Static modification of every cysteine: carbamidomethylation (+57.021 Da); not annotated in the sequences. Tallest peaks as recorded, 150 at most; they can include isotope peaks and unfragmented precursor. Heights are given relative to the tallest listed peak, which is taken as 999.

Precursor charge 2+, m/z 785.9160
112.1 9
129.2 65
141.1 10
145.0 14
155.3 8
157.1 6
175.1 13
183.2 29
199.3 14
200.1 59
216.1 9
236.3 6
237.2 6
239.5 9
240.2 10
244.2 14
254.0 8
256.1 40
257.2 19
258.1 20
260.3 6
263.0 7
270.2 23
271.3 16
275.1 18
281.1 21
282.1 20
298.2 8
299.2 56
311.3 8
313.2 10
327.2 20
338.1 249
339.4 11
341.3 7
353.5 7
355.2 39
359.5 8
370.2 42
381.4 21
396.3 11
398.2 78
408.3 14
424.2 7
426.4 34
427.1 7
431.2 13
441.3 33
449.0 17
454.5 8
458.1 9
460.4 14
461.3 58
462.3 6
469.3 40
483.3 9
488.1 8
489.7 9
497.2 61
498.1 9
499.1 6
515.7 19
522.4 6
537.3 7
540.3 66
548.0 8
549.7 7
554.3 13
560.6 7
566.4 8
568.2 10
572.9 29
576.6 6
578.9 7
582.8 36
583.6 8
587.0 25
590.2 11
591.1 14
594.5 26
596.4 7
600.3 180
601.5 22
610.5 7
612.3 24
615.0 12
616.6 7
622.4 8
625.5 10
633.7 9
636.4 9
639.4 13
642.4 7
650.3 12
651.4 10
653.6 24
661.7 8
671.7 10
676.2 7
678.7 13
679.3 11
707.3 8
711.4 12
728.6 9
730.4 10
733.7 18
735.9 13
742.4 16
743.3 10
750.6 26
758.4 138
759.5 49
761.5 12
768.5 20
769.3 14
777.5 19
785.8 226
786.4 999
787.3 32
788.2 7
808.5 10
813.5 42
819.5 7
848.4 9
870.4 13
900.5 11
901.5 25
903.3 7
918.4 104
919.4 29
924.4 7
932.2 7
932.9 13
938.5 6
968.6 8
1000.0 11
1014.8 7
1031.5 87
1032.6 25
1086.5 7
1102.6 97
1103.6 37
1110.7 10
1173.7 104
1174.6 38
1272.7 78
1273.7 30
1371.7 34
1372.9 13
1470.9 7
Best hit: AKVVAALCPAEGEQK (0.99)
Mods: only the fixed ones
Formula: C67H115N19O22S
Calculated mass: 1569.8185 Da
Matched intensity: 34%
Bond coverage: 10 of 14
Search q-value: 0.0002
Neutral mass: 1569.817 Da
Residues the ladder does not order: P9-E11, G12-E13, Q14-K15
Matched peaks: y2 275.1 | y4 461.3 | y7 758.4 | y8 918.4 | y9 1031.5 | y10 1102.6 | y11 1173.7 | y12 1272.7 | y13 1371.7 | y14 2+ 750.6 | b2 200.1 | b3 299.2 | b4 398.2 | b5 469.3 | b6 540.3 | b7 653.6 | b8 813.5 | b11 1110.7 | y1-H2O 129.2 | y2-NH3 258.1 | y8-H2O 900.5 | y8-NH3 901.5 | b2-NH3 183.2 | b3-H2O 281.1 | b4-NH3 381.4 | b6-H2O 522.4 | b7-NH3 636.4 | a5 441.3 | y4 M+1 462.3 | y7 M+1 759.5 | y8 M+1 919.4 | y9 M+1 1032.6 | y10 M+1 1103.6 | y11 M+1 1174.6 | y12 M+1 1273.7 | y13 M+1 1372.9

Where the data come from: The sample analysed here came from Methylorubrum extorquens PA1. Sample details: strain: PA1; material: bacterial cells. Proteolysis was carried out with trypsin. MS2 spectra: HCD, acquired on Orbitrap Fusion. Fragment m/z values are accurate only to about 0.5.